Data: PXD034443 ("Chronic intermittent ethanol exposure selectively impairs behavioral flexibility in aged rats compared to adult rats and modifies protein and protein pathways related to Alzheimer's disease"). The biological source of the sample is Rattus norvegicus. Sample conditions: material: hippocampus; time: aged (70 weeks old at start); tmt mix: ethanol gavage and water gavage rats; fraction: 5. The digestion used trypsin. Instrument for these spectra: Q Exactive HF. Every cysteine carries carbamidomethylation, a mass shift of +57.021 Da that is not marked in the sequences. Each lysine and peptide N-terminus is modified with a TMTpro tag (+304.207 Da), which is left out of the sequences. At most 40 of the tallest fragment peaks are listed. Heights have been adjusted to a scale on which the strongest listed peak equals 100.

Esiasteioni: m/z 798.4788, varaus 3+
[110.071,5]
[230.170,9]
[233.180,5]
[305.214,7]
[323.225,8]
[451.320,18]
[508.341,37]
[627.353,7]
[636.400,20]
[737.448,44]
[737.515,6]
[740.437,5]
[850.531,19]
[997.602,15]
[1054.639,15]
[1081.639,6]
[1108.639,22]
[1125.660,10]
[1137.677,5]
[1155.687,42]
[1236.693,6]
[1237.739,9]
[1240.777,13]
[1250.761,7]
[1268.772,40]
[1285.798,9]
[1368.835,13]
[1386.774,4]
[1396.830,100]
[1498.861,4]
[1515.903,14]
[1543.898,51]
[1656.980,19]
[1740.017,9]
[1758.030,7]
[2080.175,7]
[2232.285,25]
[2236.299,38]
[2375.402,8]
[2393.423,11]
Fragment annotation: 451.320 y1, 508.341 y2, 636.400 y3, 737.448 y4, 850.531 y5, 997.602 y6, 1125.660 y7, 737.515 b1, 1054.639 b4, 1155.687 b5, 1268.772 b6, 1396.830 b7, 1543.898 b8, 1656.980 b9, 1758.030 b10, 1108.639 y7-NH3, 1137.677 b5-H2O, 1250.761 b6-H2O, 1740.017 b10-H2O, 1240.777 a6, 1368.835 a7, 1515.903 a8, 2393.423 precursor, 305.214 tag ion
Putative peptide: KTSETIQFLTQGK
Match confidence: almost certain
PTMs: only the fixed ones | Bond coverage: 10 of 12 | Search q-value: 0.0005 | Residues whose order the peaks leave open: T2-E4